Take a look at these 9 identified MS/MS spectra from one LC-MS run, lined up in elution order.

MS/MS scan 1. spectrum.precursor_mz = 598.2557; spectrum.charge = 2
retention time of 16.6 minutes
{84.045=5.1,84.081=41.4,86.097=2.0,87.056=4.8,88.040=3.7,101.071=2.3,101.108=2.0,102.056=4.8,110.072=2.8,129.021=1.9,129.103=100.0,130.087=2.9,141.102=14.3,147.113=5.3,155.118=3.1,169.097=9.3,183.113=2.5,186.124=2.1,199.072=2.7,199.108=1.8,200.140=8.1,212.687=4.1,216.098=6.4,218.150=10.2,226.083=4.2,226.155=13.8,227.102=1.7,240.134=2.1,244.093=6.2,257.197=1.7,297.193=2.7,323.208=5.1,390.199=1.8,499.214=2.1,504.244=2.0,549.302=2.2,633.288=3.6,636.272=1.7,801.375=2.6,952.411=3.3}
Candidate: NETSQHHDDL, probability 90%
Share of listed intensity explained: 16% | Bond coverage: 3 of 9 | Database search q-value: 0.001
Fragment annotation:
- E-H2O immonium, 84.045
- L/I immonium, 86.097
- a1+, 87.056
- D immonium, 88.040
- Q immonium, 101.071
- E immonium, 102.056
- H immonium, 110.072
- a2+, 216.098
- b2-H2O+, 226.083
- b2+, 244.093
- y4+, 499.214
- y5+, 636.272
- y8+, 952.411

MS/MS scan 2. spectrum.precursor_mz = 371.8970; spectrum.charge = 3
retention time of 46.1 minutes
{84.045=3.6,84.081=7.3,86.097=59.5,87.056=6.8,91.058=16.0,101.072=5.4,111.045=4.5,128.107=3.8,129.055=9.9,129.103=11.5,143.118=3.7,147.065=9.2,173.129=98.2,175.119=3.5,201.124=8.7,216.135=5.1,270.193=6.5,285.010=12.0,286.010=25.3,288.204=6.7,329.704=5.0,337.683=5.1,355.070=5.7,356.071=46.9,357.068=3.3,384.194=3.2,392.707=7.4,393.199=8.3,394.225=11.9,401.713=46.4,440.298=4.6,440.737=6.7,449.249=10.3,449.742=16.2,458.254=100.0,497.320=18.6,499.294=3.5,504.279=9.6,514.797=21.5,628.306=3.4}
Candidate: RLIGGISKGNV, probability 90%
Share of listed intensity explained: 18% | Bond coverage: 4 of 10 | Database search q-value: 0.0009
Fragment annotation:
- K-NH3 immonium, 84.081
- L/I immonium, 86.097
- N immonium, 87.056
- b2+, 270.193
- b4+, 440.298
- b5+, 497.320
- y5+, 504.279

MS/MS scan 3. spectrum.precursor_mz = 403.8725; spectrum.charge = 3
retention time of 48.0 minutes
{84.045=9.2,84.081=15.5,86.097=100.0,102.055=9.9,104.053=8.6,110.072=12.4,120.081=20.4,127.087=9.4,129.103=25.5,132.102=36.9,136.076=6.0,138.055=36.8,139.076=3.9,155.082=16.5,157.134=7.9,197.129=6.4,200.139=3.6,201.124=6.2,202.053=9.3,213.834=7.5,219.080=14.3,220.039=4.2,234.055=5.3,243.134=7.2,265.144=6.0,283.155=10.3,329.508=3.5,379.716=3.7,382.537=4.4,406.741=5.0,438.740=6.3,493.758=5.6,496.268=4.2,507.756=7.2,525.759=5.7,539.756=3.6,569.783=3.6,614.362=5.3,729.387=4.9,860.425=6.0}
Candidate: AM(ox)MDKRISEL, probability 90%
Share of listed intensity explained: 50% | Bond coverage: 3 of 9 | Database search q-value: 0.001
Fragment annotation:
- E-H2O immonium, 84.045
- K-NH3 immonium, 84.081
- L/I immonium, 86.097
- E immonium, 102.055
- M immonium, 104.053
- y1+, 132.102
- b2-CH4SO+, 155.082
- b2+, 219.080
- y2-H2O+, 243.134
- precursor-CH4SO+++, 382.537
- y8++, 496.268
- b9++, 539.756
- y9++, 569.783

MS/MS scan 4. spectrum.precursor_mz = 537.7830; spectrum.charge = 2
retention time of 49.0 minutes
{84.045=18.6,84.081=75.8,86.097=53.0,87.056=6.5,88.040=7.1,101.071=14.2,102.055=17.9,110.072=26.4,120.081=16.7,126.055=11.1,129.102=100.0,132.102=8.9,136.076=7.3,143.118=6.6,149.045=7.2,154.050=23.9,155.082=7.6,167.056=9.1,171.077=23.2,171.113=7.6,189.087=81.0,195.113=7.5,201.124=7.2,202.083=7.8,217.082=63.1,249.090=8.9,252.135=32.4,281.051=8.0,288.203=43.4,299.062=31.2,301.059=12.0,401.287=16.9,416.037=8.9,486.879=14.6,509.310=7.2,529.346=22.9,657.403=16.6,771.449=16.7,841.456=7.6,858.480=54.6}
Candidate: SESNQQIRL, probability 99%
Share of listed intensity explained: 49% | Bond coverage: 7 of 8 | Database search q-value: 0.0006
Fragment annotation:
- E-H2O immonium, 84.045
- L/I immonium, 86.097
- N immonium, 87.056
- Q immonium, 101.071
- E immonium, 102.055
- y1+, 132.102
- a2+, 189.087
- int. SN, 202.083
- b2+, 217.082
- y2+, 288.203
- y3+, 401.287
- y4+, 529.346
- y5+, 657.403
- y6+, 771.449
- y7-NH3+, 841.456
- y7+, 858.480

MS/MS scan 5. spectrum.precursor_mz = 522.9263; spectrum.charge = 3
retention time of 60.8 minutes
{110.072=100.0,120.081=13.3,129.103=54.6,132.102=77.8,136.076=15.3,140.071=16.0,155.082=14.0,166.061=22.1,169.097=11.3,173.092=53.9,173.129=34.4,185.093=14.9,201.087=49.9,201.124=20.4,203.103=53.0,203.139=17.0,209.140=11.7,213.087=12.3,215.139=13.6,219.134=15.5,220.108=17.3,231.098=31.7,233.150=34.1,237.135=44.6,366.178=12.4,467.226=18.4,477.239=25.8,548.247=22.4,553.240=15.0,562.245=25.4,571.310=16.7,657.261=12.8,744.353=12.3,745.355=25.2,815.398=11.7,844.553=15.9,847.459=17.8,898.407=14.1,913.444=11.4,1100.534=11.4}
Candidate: TEVHPDYGSHIQAL, probability 90%
Share of listed intensity explained: 40% | Bond coverage: 5 of 13 | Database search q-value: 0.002
Fragment annotation:
- H immonium, 110.072
- y1+, 132.102
- Y immonium, 136.076
- a2+, 203.103
- y2+, 203.139
- b2-H2O+, 213.087
- b2+, 231.098
- int. EVH, 366.178
- b4+, 467.226
- b10-H2O++, 553.240
- b10++, 562.245
- int. PDYGSH, 657.261
- y10+, 1100.534

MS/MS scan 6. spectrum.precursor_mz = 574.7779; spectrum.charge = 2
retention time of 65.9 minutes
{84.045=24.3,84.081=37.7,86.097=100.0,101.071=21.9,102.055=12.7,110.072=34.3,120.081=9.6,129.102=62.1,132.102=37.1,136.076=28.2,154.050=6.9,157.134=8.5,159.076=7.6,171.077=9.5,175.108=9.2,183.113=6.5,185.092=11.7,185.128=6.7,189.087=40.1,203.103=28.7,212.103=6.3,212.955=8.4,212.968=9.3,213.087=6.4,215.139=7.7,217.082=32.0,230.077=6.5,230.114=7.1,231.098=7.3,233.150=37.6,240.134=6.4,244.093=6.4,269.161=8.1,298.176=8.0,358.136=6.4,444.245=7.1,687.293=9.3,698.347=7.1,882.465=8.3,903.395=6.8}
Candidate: SEQDNLQTTL, probability 90%
Share of listed intensity explained: 48% | Bond coverage: 4 of 9 | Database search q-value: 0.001
Fragment annotation:
- E-H2O immonium, 84.045
- L/I immonium, 86.097
- Q immonium, 101.071
- E immonium, 102.055
- y1+, 132.102
- a2+, 189.087
- y2-H2O+, 215.139
- b2+, 217.082
- y2+, 233.150
- int. QDN, 358.136
- y4-H2O+, 444.245
- b6+, 687.293

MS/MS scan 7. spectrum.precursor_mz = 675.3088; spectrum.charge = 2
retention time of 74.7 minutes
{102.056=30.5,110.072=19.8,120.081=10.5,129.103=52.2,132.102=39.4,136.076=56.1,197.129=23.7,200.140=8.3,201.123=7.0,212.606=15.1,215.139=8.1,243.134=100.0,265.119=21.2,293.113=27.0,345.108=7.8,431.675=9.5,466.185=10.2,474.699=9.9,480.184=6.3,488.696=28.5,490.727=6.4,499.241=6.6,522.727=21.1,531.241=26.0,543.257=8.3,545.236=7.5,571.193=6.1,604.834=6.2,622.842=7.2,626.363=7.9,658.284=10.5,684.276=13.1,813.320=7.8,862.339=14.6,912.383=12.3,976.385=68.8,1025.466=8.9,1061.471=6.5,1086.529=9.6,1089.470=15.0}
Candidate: YEIHDGM(ox)NLEL, probability 99%
Share of listed intensity explained: 64% | Bond coverage: 7 of 10 | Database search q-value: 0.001
Fragment annotation:
- E immonium, 102.056
- H immonium, 110.072
- y1+, 132.102
- Y immonium, 136.076
- y2-H2O+, 243.134
- a2+, 265.119
- b2+, 293.113
- b7++, 431.675
- b8-NH3++, 480.184
- b8++, 488.696
- b4+, 543.257
- b9++, 545.236
- b5+, 658.284
- b7+, 862.339
- b8-CH4SO+, 912.383
- b8+, 976.385
- b9-CH4SO+, 1025.466
- a9+, 1061.471
- b9+, 1089.470

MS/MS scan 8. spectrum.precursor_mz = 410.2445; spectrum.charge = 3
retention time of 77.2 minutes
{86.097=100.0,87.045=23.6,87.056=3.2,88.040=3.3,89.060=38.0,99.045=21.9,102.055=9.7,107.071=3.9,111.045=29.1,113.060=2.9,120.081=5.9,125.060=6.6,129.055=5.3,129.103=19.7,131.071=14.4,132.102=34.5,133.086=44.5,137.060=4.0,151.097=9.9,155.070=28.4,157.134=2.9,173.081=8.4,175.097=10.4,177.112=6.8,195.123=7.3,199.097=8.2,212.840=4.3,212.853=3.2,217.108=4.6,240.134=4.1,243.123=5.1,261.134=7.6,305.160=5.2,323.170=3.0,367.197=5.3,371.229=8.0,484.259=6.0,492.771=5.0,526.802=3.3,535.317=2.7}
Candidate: KEIKELENLL, probability 90%
Share of listed intensity explained: 34% | Bond coverage: 3 of 9 | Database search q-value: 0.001
Fragment annotation:
- L/I immonium, 86.097
- N immonium, 87.056
- E immonium, 102.055
- y1+, 132.102
- b3-H2O++, 177.112
- b2-H2O+, 240.134
- b3+, 371.229
- b8-NH3++, 484.259
- b8++, 492.771

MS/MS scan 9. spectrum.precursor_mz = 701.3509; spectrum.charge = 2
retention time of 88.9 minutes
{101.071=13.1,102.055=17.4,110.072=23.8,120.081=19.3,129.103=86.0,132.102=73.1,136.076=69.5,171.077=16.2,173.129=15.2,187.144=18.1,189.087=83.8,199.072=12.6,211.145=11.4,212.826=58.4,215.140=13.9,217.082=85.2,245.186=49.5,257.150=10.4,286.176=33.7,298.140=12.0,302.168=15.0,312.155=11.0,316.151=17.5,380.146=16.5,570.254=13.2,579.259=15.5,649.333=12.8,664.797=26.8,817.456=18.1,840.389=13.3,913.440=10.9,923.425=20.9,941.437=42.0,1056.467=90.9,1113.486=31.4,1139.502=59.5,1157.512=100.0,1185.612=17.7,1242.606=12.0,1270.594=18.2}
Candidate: SEYLRYEDTLL, probability 99%
Share of listed intensity explained: 66% | Bond coverage: 7 of 10 | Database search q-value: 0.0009
Fragment annotation:
- E immonium, 102.055
- y1+, 132.102
- Y immonium, 136.076
- int. TL-CO, 187.144
- a2+, 189.087
- b2-H2O+, 199.072
- int. TL, 215.140
- b2+, 217.082
- y2+, 245.186
- b3+, 380.146
- b9-H2O++, 570.254
- b9++, 579.259
- b5+, 649.333
- a7+, 913.440
- b7-H2O+, 923.425
- b7+, 941.437
- b8+, 1056.467
- b9-H2O+, 1139.502
- b9+, 1157.512
- y9+, 1185.612
- a10+, 1242.606
- b10+, 1270.594

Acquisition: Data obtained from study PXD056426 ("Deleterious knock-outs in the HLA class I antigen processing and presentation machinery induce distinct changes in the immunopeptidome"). The sample derives from Homo sapiens. Conditions of this sample: strain: HAP1; material: cultured cells; extract: HLA class I immunopeptides (W6/32 immunoprecipitation). Which protease was used? None; the peptides were measured undigested. The peptide ions were fragmented by HCD; the mass spectrometer was Q Exactive HF.